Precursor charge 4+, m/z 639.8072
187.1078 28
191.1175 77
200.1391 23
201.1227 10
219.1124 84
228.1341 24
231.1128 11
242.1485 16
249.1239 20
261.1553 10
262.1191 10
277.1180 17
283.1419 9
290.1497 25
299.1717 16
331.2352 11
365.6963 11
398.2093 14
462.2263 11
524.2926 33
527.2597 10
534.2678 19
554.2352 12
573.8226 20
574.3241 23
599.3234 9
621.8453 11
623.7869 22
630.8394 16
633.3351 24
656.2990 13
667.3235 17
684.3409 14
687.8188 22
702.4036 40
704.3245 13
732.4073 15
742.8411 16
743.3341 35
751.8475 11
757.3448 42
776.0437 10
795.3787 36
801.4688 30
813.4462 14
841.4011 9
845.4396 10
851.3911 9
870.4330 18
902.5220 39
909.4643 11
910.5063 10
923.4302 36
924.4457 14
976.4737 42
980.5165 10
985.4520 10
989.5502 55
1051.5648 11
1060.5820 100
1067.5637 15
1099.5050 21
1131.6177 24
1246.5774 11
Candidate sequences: {"EFASHLQQLQGAFNDLTEEHNK": 0.99}
Monoisotopic mass: 2555.2041 Da
Intensity explained: 30%
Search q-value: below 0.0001
Measured neutral mass: 2555.200 Da
Peak identities: 261.1553 is y2+, 398.2093 is y3+, 527.2597 is y4+, 656.2990 is y5+, 757.3448 is y6+, 870.4330 is y7+, 985.4520 is y8+, 1099.5050 is y9+, 1246.5774 is y10+, 623.7869 is y10++, 687.8188 is y12++, 751.8475 is y13++, 277.1180 is b2+, 742.8411 is y13-H2O++, 743.3341 is y13-NH3++, 554.2352 is b5-H2O+, 667.3235 is b6-H2O+, 795.3787 is b7-H2O+, 923.4302 is b8-H2O+, 462.2263 is b8-H2O++, 249.1239 is a2+, 299.1717 is internal-LQG
Probable second peptide in the scan: FAASTVEEILAK/2 at m/z 639.85, with 219.1124 is b2+, 290.1497 is b3+, 331.2352 is y3+, 702.4036 is y6+, 801.4688 is y7+, 902.5220 is y8+, 989.5502 is y9+, 1060.5820 is y10+, 1131.6177 is y11+

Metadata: The biological source of the sample is Cricetulus griseus. Recorded for this sample: strain: CHO-K1 (monoclonal antibody producing); material: cells; medium: SFM-II; treatment: temperature shift to 31 °C. The proteins had been digested by trypsin. For these measurements the instrument was Orbitrap Eclipse and fragmentation was done by HCD.